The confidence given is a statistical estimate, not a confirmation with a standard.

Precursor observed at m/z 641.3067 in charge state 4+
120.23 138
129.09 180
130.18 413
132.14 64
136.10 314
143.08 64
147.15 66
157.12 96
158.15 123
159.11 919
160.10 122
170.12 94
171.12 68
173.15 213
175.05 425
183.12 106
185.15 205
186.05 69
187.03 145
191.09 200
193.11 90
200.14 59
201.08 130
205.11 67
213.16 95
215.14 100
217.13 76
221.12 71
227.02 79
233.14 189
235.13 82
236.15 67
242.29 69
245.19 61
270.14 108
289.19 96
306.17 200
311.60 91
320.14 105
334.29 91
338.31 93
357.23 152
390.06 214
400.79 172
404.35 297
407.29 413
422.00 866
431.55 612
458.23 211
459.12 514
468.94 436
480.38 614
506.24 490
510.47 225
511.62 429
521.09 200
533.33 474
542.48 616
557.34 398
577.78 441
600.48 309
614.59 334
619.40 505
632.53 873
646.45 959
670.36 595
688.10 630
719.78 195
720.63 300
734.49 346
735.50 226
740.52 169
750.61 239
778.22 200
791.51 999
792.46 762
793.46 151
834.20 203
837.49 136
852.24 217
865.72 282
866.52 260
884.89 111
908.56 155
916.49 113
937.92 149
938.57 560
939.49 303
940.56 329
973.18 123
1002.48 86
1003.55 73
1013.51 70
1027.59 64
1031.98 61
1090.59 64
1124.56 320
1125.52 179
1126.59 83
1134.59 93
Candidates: {"RAETVLHEM[+15.9949]AHM[+15.9949]WFGDLVTMR": "99%"}
Molecular formula: C111H172N32O32S3
Monoisotopic mass: 2561.1978 Da
Precursor error: -0.0 ppm
Cleavages seen: 18 of 20
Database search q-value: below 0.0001
Observed mass: 2561.198 Da
Annotation: y7 = 791.51; b11^2 = 646.45; W immonium = 159.11; b9^2 or b13^3 = 542.48; b12^3 = 480.38; b11^3 = 431.55; b6 = 670.36; y8 = 938.57; y5 = 619.40; y4 = 506.24; b10^2 = 577.78; b8^2 = 468.94; y1 = 175.05; y3 = 407.29; b5 = 557.34; y6 = 734.49; y9 = 1124.56; y8 M+1 = 939.49; b7^2 = 404.35; b4 = 458.23; y2 = 306.17; b12^2 or b18^3 = 719.78; a1 = 129.09; y9 M+1 = 1125.52; y12^2 = 740.52; a8 = 908.56; b3 = 357.23; F immonium = 120.23; y1-NH3 = 158.15; y2-NH3 = 289.19; y1-H2O = 157.12; a2 = 200.14

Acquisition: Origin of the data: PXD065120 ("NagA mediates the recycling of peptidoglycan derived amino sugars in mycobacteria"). Source organism: Mycolicibacterium smegmatis. Sample conditions: material: whole cells; medium: Middlebrook 7H9; time: mid-exponential phase (OD600 0.8); genotype: wild type. Digestion was done with trypsin. Which instrument? Orbitrap Fusion. The fragment scans are low resolution (about ±0.5 m/z).